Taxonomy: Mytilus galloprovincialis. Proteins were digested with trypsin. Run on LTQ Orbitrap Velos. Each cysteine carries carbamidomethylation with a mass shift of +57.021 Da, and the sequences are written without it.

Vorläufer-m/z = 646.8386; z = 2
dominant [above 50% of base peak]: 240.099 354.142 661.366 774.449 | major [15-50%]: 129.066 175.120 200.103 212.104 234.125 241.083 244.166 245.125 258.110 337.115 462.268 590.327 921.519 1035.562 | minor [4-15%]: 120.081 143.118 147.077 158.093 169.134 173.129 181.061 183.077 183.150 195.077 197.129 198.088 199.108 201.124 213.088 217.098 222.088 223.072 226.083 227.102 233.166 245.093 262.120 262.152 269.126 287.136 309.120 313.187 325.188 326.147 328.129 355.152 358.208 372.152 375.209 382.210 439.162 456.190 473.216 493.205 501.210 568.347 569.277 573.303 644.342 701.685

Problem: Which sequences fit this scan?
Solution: EQNFIAQSLSR, firm, 99%

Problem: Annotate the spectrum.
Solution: 120.08 -> Imm-F, 158.09 -> y1-NH3, 173.13 -> int. SL-CO, 175.12 -> y1, 200.10 -> int. AQ, 201.12 -> int. SL, 234.13 -> int. NF-CO, 240.10 -> b2-H2O, 241.08 -> b2-NH3, 245.13 -> y2-NH3, 258.11 -> b2, 262.12 -> int. NF, 262.15 -> y2, 269.13 -> int. AQS-H2O, 287.14 -> int. AQS, 313.19 -> int. IAQ, 354.14 -> b3-H2O, 358.21 -> y3-NH3, 372.15 -> b3, 462.27 -> y4, 501.21 -> b4-H2O, 573.30 -> y5-NH3, 590.33 -> y5, 644.34 -> y6-NH3, 661.37 -> y6, 774.45 -> y7, 921.52 -> y8, 1035.56 -> y9

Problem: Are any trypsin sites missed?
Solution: There are none.

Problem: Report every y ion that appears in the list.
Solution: y1, y2, y4, y5, y6, y7, y8 and y9.

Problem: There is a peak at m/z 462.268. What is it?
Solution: The ion at m/z 462.268 is y4, corresponding to the last 4 residues (SLSR), charge 1+.